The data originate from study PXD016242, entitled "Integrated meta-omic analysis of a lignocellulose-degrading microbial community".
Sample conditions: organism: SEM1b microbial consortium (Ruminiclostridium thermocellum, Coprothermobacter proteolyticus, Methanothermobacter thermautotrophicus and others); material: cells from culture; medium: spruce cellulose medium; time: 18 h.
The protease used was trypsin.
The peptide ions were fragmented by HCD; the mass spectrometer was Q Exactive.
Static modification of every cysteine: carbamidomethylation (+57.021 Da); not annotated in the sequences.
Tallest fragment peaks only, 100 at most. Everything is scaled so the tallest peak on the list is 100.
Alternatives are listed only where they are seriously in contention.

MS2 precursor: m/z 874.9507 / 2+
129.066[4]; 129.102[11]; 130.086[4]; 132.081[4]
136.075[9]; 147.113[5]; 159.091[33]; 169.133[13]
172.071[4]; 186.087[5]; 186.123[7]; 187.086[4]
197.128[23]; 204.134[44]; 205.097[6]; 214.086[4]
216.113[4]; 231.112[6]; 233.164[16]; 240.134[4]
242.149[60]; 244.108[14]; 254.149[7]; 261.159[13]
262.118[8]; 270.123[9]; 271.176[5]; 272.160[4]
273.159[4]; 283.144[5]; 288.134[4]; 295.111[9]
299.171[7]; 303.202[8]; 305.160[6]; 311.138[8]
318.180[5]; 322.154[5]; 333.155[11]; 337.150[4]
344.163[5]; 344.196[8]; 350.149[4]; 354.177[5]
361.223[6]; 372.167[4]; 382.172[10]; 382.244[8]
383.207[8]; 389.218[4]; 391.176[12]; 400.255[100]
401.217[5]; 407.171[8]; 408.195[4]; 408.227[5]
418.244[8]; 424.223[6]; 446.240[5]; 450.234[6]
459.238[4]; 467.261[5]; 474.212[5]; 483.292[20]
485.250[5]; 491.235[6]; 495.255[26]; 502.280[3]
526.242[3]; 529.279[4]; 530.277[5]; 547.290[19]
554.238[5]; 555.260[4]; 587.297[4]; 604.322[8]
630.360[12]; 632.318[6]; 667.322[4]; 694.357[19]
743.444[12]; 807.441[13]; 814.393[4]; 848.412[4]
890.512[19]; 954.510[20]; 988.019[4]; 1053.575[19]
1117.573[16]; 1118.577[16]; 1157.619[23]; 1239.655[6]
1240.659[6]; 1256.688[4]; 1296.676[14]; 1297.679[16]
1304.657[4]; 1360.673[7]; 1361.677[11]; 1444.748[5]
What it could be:
- GALFGWYFLFM[Oxidation]PVGK	high
Formula: C89H121N17O18S
Calculated monoisotopic mass: 1747.8796 Da
Mass error: +4.1 ppm
Share of listed intensity explained: 63%
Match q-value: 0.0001
Protein: Fe-S oxidoreductase (COPRO5265_1239, B5Y9U8)
Neutral mass: 1747.887 Da
Labelled peaks: {"147.113": "y1", "204.134": "y2", "303.202": "y3", "400.255": "y4", "547.290": "y5", "694.357": "y6", "807.441": "y7", "954.510": "y8", "1117.573": "y9", "1360.673": "y11", "129.066": "b2", "242.149": "b3", "389.218": "b4", "446.240": "b5", "632.318": "b6", "129.102": "y1-H2O", "130.086": "y1-NH3", "186.123": "y2-H2O", "382.244": "y4-H2O", "483.292": "y5-CH4SO", "630.360": "y6-CH4SO", "743.444": "y7-CH4SO", "890.512": "y8-CH4SO", "1053.575": "y9-CH4SO", "1239.655": "y10-CH4SO", "1296.676": "y11-CH4SO", "361.223": "a4", "418.244": "a5", "604.322": "a6", "254.149": "internal-PVG", "318.180": "internal-LFG", "344.163": "internal-M[Oxidation]PV", "391.176": "internal-FGW", "407.171": "internal-GWY", "408.195": "internal-LFM[Oxidation]", "408.227": "internal-FLF", "424.223": "internal-YFL", "554.238": "internal-FGWY", "555.260": "internal-FLFM[Oxidation]", "136.075": "imm Y", "159.091": "imm W", "1118.577": "y9 iso1", "1240.659": "y10-CH4SO iso1", "1297.679": "y11-CH4SO iso1", "1361.677": "y11 iso1"}